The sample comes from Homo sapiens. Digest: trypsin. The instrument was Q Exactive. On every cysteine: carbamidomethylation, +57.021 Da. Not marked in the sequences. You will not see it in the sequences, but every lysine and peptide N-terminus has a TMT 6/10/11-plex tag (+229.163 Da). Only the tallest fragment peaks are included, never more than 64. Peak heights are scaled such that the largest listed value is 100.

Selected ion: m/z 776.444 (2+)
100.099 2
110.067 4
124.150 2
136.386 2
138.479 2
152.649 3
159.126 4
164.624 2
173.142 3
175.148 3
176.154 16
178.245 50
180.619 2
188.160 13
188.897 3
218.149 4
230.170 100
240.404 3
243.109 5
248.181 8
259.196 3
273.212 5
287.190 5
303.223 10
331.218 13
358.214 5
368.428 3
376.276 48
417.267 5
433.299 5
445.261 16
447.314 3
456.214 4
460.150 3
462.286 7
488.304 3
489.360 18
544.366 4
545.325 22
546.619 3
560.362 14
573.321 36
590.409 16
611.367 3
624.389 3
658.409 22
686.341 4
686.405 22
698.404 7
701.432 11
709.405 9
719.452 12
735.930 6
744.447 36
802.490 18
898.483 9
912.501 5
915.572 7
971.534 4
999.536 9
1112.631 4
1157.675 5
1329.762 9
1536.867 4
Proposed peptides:
1. TNQLM[Oxidation]ETLK [0.99]
PTMs: oxidation on M5
Elemental formula: C61[13C]8H120N14[15N]2O21S
Monoisotopic mass: 1550.8744 Da
Matched intensity: 61%
Backbone bonds with an ion: 8 of 8
Measured neutral mass: 1550.873 Da
Order taken from the database: none
Assignments:
m/z 376.276: y1
m/z 489.360: y2
m/z 590.409: y3
m/z 719.452: y4
m/z 331.218: b1
m/z 445.261: b2
m/z 573.321: b3
m/z 686.405: b4
m/z 802.490: y5-CH4SO
m/z 915.572: y6-CH4SO
m/z 1157.675: y8-CH4SO
m/z 898.483: b6-CH4SO
m/z 999.536: b7-CH4SO
m/z 303.223: a1
m/z 417.267: a2
m/z 545.325: a3
m/z 658.409: a4
m/z 744.447: precursor-CH4SO++
m/z 230.170: intact tag